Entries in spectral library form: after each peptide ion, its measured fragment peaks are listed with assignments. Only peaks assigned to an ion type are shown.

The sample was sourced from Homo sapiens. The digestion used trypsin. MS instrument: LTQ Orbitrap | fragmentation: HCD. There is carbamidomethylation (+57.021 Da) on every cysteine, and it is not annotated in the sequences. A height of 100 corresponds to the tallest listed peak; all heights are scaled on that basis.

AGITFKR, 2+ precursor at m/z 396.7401
mass 120.081 abundance 8 annotation imm. F
mass 129.066 abundance 4 annotation b2
mass 143.118 abundance 15 annotation internal GI-CO
mass 158.093 abundance 3 annotation y1-NH3
mass 171.113 abundance 4 annotation internal GI
mass 175.119 abundance 29 annotation y1
mass 187.143 abundance 3 annotation internal IT-CO
mass 197.129 abundance 3 annotation internal IT-H2O
mass 215.141 abundance 4 annotation internal IT
mass 267.163 abundance 5 annotation y4-H2O++
mass 276.169 abundance 22 annotation y4++
mass 286.189 abundance 3 annotation y2-NH3
mass 303.214 abundance 10 annotation y2
mass 332.712 abundance 10 annotation y5++
mass 352.217 abundance 5 annotation y6-H2O++
mass 361.220 abundance 12 annotation y6++
mass 387.736 abundance 2 annotation parent-H2O++
mass 433.256 abundance 2 annotation y3-NH3
mass 450.284 abundance 28 annotation y3
mass 534.307 abundance 6 annotation y4-NH3
mass 551.331 abundance 100 annotation y4
mass 664.415 abundance 11 annotation y5
mass 721.438 abundance 16 annotation y6
Reliability: 99%

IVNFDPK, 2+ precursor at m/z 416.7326
mass 120.081 abundance 24 annotation imm. F
mass 129.103 abundance 17 annotation y1-H2O
mass 130.087 abundance 5 annotation y1-NH3
mass 147.114 abundance 15 annotation y1
mass 185.166 abundance 43 annotation a2
mass 213.161 abundance 12 annotation b2
mass 226.156 abundance 12 annotation y2-H2O
mass 244.167 abundance 100 annotation y2
mass 359.199 abundance 5 annotation y3
mass 377.148 abundance 6 annotation internal NFD
mass 476.216 abundance 5 annotation internal VNFD
mass 603.281 abundance 5 annotation y5-NH3
mass 620.308 abundance 21 annotation y5
mass 719.377 abundance 15 annotation y6
Reliability: 99%